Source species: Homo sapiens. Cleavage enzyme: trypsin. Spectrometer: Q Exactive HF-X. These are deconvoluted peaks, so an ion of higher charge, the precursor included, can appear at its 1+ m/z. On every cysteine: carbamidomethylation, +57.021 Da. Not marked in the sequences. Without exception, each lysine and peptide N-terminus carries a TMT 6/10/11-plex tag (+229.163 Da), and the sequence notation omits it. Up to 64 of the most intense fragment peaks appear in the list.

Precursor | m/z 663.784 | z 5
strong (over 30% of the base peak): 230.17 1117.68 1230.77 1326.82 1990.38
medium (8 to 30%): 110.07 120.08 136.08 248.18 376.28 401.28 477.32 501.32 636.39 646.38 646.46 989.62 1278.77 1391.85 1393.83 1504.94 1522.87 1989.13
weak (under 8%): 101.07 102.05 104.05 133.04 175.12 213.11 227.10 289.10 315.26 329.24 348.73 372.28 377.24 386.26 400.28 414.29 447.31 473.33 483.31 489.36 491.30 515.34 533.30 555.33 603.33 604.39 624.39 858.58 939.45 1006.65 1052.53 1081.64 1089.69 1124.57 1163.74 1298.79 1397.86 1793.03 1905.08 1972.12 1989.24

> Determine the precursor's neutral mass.
3313.884 Da. Working: subtract the proton mass 1.00728 from the m/z, then multiply by 5.

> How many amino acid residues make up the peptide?
Number of residues: 20.

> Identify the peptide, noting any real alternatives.
KVTAMQLYECQLIDKTTLDK, firm

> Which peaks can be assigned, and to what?
b6 at 1117.68; b7 at 1230.77; tag ion at 230.17; y1 at 376.28; Y immonium at 136.08; y8 at 1391.85; b9 at 1522.87; y7 at 1278.77; b8 at 1393.83; b5 at 989.62; y9 at 1504.94; y6 at 1163.74; a6 at 1089.69; Q immonium at 101.07; C(cam) immonium at 133.04; b4 at 858.58; M immonium at 104.05; y3 at 604.39; y2 at 491.30; E immonium at 102.05; y11 at 1793.03

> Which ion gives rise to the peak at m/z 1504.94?
m/z 1504.94 = y9; the last 9 residues (LIDKTTLDK), charge 1+.